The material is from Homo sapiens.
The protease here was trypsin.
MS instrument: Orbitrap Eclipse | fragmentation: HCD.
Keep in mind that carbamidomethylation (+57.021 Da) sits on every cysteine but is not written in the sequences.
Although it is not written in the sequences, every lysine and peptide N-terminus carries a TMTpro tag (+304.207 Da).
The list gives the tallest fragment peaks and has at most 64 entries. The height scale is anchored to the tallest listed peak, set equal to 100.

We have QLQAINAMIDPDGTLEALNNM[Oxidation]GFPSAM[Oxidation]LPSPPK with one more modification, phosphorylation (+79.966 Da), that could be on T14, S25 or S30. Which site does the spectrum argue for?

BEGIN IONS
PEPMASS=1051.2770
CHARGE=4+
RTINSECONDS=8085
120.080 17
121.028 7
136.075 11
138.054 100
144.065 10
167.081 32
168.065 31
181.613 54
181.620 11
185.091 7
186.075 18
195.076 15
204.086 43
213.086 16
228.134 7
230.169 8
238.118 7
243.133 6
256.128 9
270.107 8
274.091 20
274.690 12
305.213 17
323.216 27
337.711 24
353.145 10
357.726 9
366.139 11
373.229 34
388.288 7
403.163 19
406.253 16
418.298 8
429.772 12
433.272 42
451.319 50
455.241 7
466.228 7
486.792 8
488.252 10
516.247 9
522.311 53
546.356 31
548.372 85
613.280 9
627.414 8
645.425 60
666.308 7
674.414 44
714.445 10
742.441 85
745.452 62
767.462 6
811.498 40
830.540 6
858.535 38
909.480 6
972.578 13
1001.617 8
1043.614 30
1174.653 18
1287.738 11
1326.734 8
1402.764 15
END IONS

It is S30, and not S25, that fits y5²⁺ at 455.241 and y5 at 909.480. When tested against y5²⁺ at 455.241 and y5 at 909.480, the placement at S30 holds and the placement at T14 does not. It sits on S30: QLQAINAMIDPDGTLEALNNM[Oxidation]GFPSAM[Oxidation]LPS[Phospho]PPK.

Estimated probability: 0.99
Ions assigned:
- 120.080: imm F
- 167.081: int. PS-H2O
- 185.091: int. PS
- 213.086: int. DP
- 228.134: int. IN
- 238.118: int. PSA-H2O
- 243.133: int. LE
- 256.128: int. PSA
- 270.107: int. PDG
- 274.690: y2²⁺
- 305.213: cleaved tag
- 323.216: y3²⁺
- 357.726: y4-H3PO4²⁺
- 403.163: int. PSAM[Oxidation]
- 406.253: y5-H3PO4²⁺
- 433.272: b1
- 451.319: y1
- 455.241: y5²⁺
- 516.247: int. PSAM[Oxidation]L
- 546.356: b2
- 548.372: y2
- 613.280: int. PDGTLE
- 627.414: y3-H2O
- 645.425: y3
- 674.414: b3
- 714.445: y4-H3PO4
- 745.452: b4
- 811.498: y5-H3PO4
- 830.540: a5
- 858.535: b5
- 909.480: y5
- 972.578: b6
- 1043.614: b7
- 1174.653: b8
- 1287.738: b9
- 1326.734: y10-H3PO4
- 1402.764: b10